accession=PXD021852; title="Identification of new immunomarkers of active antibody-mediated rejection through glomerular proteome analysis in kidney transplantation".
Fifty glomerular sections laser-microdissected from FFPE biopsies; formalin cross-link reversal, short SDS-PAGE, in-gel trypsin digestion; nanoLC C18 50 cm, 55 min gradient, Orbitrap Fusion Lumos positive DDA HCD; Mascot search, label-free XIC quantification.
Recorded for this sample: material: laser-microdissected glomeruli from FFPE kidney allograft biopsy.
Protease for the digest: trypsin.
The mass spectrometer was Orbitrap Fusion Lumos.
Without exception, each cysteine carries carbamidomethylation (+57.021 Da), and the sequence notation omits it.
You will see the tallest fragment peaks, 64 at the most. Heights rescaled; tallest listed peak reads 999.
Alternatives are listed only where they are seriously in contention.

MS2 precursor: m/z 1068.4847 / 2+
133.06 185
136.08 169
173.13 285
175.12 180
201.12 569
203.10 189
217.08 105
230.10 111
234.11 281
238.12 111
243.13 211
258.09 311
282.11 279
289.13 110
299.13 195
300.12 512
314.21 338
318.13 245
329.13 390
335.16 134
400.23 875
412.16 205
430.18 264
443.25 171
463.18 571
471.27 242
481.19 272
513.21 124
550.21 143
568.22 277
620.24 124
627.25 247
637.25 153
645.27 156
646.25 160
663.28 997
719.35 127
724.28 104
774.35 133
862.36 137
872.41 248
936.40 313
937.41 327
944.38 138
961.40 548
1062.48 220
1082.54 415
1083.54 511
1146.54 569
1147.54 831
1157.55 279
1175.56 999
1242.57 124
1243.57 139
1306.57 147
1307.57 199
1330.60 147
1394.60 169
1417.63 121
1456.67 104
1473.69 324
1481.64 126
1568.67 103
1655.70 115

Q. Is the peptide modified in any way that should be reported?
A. No, nothing to report.

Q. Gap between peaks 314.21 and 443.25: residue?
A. Measured gap 129.04 versus residue mass 129.04: a match to glutamate (E).

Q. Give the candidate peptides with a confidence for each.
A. SLLESEDCKLPSNPCATTN, very high, 99%

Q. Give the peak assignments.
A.
133.06  y1
234.11  y2
335.16  y3
663.28  y6
961.40  y9
201.12  b2
314.21  b3
443.25  b4
774.35  b7
1062.48  b9
1175.56  b10
1473.69  b13
217.08  y2-NH3
318.13  y3-NH3
645.27  y6-H2O
646.25  y6-NH3
944.38  y9-NH3
1157.55  b10-H2O
1456.67  b13-NH3
173.13  a2
299.13  internal PSN
329.13  internal PCA
430.18  internal PCAT
627.25  internal PSNPCA

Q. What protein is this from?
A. Keratin, type I cuticular Ha3-I (KRT33A, O76009), residues 358 to 376; the same sequence is also encoded elsewhere (other genes: 1).

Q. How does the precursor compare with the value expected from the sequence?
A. The m/z should be 1068.4828 in theory, so the error is +1.8 ppm.